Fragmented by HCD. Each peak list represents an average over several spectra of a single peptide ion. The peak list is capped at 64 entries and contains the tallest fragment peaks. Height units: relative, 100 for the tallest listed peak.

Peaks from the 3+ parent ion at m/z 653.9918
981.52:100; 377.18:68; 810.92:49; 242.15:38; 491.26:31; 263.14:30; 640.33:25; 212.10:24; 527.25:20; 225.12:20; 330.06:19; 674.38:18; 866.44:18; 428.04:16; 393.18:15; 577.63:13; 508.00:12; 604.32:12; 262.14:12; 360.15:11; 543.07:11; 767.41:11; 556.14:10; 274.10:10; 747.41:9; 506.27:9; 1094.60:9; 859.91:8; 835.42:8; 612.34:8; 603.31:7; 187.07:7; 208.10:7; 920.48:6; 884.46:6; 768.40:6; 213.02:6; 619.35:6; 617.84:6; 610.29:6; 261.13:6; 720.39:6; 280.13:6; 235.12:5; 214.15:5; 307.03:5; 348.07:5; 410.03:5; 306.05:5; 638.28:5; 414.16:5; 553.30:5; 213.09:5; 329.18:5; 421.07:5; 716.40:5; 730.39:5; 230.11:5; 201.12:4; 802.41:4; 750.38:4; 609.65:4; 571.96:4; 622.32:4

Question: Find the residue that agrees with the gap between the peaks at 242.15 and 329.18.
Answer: Here the gap is 87.03, a match for serine (S) with its residue mass of 87.03.

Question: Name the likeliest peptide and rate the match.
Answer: IQSGELS(+79.97)AIPHQLIMDK (99%)

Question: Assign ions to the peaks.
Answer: 187.07 int(GE), 214.15 a2, 225.12 b2-NH3, 235.12 int(PH), 242.15 b2, 262.14 y2, 274.10 int(SGE), 329.18 b3, 360.15 int(IMD), 393.18 y3, 491.26 y8²⁺, 506.27 y4, 617.84 y11-H3PO4²⁺, 619.35 y5, 622.32 b12-H3PO4²⁺, 674.38 y12-H3PO4²⁺, 720.39 int(PHQLIM), 730.39 y6-NH3, 747.41 y6, 767.41 y14-H3PO4²⁺, 810.92 y15-H3PO4²⁺, 859.91 y15²⁺, 884.46 y7, 981.52 y8, 1094.60 y9

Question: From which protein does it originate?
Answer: D-tagatose-1,6-bisphosphate aldolase subunit GatZ (gatZ, P0C8J8), residues 390 to 406.

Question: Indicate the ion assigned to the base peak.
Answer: The signal at m/z 981.52 is annotated y8: the last 8 residues (PHQLIMDK), charge 1+.